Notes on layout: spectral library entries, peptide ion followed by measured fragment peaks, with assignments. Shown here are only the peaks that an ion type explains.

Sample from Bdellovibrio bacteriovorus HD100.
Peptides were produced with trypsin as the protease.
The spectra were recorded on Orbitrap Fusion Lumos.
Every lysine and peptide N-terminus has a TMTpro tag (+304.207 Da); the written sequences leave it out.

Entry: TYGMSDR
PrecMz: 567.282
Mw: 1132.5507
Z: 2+
mz: [175.119, 273.118, 290.145, 305.215, 352.132, 360.151, 377.177, 378.267, 391.128, 406.262, 491.191, 508.217, 548.211, 558.277, 565.241, 569.324, 626.346, 711.277, 728.301, 729.386, 757.386, 844.417, 959.437]
intensity: [100, 13, 4, 7, 4, 18, 7, 4, 3, 26, 6, 6, 8, 15, 14, 14, 53, 8, 21, 13, 30, 7, 33]
ion: ["y1", "y2-17", "y2", "whole tag", "internal YGM", "y3-17", "y3", "a1", "internal GMSD", "b1", "y4-17", "y4", "y5-17", "parent-18^2+", "y5", "b2", "b3", "y6-17", "y6", "a4", "b4", "b5", "b6"]
Certainty: near certain, 99%

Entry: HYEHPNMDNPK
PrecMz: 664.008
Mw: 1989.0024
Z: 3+
mz: [110.071, 212.103, 274.689, 305.214, 343.142, 361.118, 367.693, 414.279, 430.171, 436.222, 442.273, 451.320, 458.170, 484.749, 541.770, 548.372, 551.781, 560.293, 572.212, 577.344, 605.337, 607.294, 658.332, 706.384, 721.826, 734.379, 777.444, 843.444, 871.437, 908.488, 1022.525, 1102.555, 1119.578, 1328.600, 1442.637]
intensity: [20, 20, 6, 10, 6, 3, 8, 9, 5, 32, 34, 23, 20, 4, 28, 100, 4, 11, 8, 6, 21, 5, 7, 10, 12, 69, 13, 31, 49, 11, 7, 3, 14, 4, 5]
ion: ["Imm-H", "internal PN", "y2^2+", "whole tag", "internal PNM", "internal NMD", "b3^2+", "a1", "internal YEH", "b4^2+", "b1", "y1", "internal PNMD", "b5^2+", "b6^2+", "y2", "y7-17^2+", "y7^2+", "internal PNMDN", "a2", "b2", "b7^2+", "parent-17^3+", "a3", "b9^2+", "b3", "y4", "a4", "b4", "y5", "y6", "y7-17", "y7", "b8", "b9"]
Certainty: near certain, 99%